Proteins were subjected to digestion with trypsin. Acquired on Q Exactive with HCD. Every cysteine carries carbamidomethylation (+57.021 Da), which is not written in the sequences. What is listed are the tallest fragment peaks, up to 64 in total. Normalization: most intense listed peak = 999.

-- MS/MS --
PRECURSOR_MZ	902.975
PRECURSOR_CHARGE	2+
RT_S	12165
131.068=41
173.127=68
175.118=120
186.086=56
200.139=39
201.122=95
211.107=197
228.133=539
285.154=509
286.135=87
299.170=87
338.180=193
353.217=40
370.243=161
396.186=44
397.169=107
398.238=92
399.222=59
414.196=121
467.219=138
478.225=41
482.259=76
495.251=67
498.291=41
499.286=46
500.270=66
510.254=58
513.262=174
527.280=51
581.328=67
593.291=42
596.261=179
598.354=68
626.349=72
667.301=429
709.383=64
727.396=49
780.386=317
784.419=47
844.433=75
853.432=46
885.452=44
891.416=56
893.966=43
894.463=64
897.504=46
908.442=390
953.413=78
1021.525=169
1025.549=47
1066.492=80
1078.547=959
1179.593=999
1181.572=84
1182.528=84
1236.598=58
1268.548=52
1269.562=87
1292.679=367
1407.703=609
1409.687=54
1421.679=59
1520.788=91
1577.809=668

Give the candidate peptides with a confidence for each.
VQGLDLTGLQIAEEYR
Est. probability: 99%

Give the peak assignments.
175.118 y1; 186.086 internal QG; 200.139 a2; 211.107 b2-NH3; 228.133 b2; 285.154 b3; 299.170 internal QGL; 338.180 y2; 370.243 a4; 398.238 b4; 399.222 internal GLDL; 414.196 internal QGLD; 467.219 y3; 495.251 b5-H2O; 513.262 b5; 596.261 y4; 598.354 a6; 626.349 b6; 667.301 y5; 709.383 b7-H2O; 727.396 b7; 780.386 y6; 784.419 b8; 844.433 y15-H2O++; 853.432 y15++; 891.416 y7-NH3; 893.966 parent-H2O++; 894.463 parent-NH3++; 897.504 b9; 908.442 y7; 1021.525 y8; 1025.549 b10; 1078.547 y9; 1179.593 y10; 1292.679 y11; 1407.703 y12; 1520.788 y13; 1577.809 y14

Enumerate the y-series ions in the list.
y1, y2, y3, y4, y5, y6, y7, y8, y9, y10, y11, y12, y13, y14 and y15.

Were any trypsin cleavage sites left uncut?
Missed sites: 0.

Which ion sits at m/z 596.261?
m/z 596.261: y4, the last 4 residues (EEYR), charge 1+.

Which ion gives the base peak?
Peak m/z 1179.593 -> y10: the last 10 residues (TGLQIAEEYR), charge 1+.